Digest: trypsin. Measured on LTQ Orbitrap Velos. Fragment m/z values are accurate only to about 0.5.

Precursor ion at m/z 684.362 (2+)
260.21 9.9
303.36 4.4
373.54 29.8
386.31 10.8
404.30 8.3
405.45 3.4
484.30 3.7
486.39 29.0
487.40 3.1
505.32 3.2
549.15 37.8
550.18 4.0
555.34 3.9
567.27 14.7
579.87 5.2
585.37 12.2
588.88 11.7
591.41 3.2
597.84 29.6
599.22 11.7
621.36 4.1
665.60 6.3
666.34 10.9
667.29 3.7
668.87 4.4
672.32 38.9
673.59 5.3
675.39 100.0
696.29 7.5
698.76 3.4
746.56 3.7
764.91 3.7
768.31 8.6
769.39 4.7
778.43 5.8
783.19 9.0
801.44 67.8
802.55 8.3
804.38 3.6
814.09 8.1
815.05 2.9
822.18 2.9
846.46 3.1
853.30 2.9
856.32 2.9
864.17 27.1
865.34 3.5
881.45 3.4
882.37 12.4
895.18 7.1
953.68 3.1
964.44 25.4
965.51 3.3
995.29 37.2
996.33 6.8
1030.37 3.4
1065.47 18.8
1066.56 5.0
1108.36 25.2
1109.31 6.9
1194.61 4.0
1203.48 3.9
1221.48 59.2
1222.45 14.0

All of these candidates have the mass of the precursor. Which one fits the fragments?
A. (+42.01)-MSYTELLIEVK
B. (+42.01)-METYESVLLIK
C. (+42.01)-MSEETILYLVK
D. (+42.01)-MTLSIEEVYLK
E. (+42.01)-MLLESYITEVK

(+42.01)-METYESVLLIK, choice B.

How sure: very high, 99%
What each peak is: y2 +IK at 260.21, y4 +LL at 486.39, y5 +V at 585.37, y6 +S at 672.32, y7 +E at 801.44, y8 +Y at 964.44, y9 +T at 1065.47, y10 +E at 1194.61, y10^2+ at 597.84, b3 +(+42.01)-MET at 404.30, b4 +Y at 567.27, b5 +E at 696.29, b6 +S at 783.19, b7 +V at 882.37, b8 +L at 995.29, b9 +L at 1108.36, b10 +I at 1221.48, y10-18^2+ at 588.88, b4-18 at 549.15, b7-18 at 864.17, b10-18 at 1203.48, precursor-18^2+ at 675.39, y4 iso1 at 487.40, b4-18 iso1 at 550.18, y7 iso1 at 802.55, b7-18 iso1 at 865.34, y8 iso1 at 965.51, b8 iso1 at 996.33, y9 iso1 at 1066.56, b9 iso1 at 1109.31, b10 iso1 at 1222.45